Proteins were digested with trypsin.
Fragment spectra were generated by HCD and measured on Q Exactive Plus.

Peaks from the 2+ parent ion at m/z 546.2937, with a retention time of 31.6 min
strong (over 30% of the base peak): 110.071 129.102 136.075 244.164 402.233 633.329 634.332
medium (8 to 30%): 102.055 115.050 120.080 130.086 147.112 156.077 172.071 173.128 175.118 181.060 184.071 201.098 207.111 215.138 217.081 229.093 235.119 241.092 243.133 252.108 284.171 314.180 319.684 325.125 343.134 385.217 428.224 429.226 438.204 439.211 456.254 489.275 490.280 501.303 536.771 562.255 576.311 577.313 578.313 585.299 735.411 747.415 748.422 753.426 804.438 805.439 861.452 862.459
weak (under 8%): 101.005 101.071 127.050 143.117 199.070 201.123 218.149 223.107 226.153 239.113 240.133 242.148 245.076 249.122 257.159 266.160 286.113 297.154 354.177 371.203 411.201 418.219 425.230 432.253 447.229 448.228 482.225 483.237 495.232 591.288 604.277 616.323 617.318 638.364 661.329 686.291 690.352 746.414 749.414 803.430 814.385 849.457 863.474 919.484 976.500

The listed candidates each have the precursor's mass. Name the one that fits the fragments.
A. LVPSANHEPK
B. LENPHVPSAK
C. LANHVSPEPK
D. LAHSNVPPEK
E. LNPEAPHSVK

B; LENPHVPSAK.

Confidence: 0.99
What each peak is: 147.112: y1, 218.149: y2, 402.233: y4, 501.303: y5, 638.364: y6, 319.684: y6 2+, 735.411: y7, 849.457: y8, 425.230: y8 2+, 243.133: b2, 591.288: b5, 690.352: b6, 129.102: y1-H2O, 130.086: y1-NH3, 201.123: y2-NH3, 242.148: y5-H2O 2+, 215.138: a2, 102.055: immonium E, 110.071: immonium H